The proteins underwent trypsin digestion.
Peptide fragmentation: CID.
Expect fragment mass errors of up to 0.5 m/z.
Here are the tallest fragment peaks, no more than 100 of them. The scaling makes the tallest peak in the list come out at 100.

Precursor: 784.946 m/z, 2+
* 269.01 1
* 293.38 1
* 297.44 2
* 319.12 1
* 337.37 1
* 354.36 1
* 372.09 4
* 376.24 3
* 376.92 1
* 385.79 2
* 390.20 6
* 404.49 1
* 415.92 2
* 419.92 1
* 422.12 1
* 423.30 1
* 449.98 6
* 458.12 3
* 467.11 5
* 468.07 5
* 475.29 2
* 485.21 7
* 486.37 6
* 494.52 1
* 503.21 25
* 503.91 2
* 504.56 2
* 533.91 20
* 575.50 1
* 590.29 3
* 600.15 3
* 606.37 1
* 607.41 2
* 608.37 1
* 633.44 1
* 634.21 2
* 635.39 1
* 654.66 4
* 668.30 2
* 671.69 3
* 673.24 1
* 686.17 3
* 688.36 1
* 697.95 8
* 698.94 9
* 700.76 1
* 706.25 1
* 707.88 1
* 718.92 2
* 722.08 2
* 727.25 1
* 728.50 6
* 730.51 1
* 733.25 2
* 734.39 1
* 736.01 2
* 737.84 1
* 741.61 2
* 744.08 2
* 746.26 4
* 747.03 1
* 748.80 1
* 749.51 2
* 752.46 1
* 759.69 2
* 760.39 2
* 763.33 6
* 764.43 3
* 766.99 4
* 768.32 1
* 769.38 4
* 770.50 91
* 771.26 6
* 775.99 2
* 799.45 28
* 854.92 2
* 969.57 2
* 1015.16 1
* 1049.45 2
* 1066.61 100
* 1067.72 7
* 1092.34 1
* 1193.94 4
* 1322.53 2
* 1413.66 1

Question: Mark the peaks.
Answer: 376.24 y1, 770.50 y5, 449.98 y6++, 969.57 y7, 1066.61 y8, 533.91 y8++, 590.29 y9++, 697.95 y11++, 390.20 b4, 503.21 b5, 799.45 b8, 372.09 b4-H2O, 485.21 b5-H2O, 775.99 precursor-H2O++, 1067.72 y8 isotope

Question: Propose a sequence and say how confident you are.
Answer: SSSQIPAQPPVTK(+229.16) (0.99)

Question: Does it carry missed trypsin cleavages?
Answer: No missed cleavages.

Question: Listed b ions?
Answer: b4, b5 and b8.

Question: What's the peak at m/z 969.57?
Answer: Ion: y7. m/z: 969.57. Corresponds to the last 7 residues (AQPPVTK), charge 1+.